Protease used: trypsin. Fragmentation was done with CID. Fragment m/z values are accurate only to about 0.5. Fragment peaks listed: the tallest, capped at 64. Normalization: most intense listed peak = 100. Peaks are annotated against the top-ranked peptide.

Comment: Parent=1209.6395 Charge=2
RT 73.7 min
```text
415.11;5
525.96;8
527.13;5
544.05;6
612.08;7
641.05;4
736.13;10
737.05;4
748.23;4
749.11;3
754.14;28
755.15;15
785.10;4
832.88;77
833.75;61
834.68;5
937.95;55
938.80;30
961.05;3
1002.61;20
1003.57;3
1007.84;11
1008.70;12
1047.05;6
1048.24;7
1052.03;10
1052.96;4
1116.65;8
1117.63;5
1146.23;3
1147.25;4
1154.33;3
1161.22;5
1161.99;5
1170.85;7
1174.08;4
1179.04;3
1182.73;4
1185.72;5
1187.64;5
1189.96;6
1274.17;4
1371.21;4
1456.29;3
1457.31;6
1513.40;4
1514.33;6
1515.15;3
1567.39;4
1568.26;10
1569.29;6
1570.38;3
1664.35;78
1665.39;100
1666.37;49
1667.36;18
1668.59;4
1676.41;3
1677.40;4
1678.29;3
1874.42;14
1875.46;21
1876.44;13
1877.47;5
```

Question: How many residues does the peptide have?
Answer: 22 residues.

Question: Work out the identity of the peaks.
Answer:
m/z 736.13: y13++
m/z 1568.26: y14+ +P
m/z 1875.46: y17+ +PLP
m/z 1002.61: y18++ +E
m/z 1569.29: y14+ isotope
m/z 1876.44: y17+ isotope

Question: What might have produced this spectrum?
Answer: SVEVEPLPPPVQVGEITEEELK (99%)

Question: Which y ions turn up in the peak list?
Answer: y13, y14, y17 and y18.

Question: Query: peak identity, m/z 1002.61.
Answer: m/z 1002.61 is labelled y18++, which refers to the last 18 residues (EPLPPPVQVGEITEEELK), charge 2+.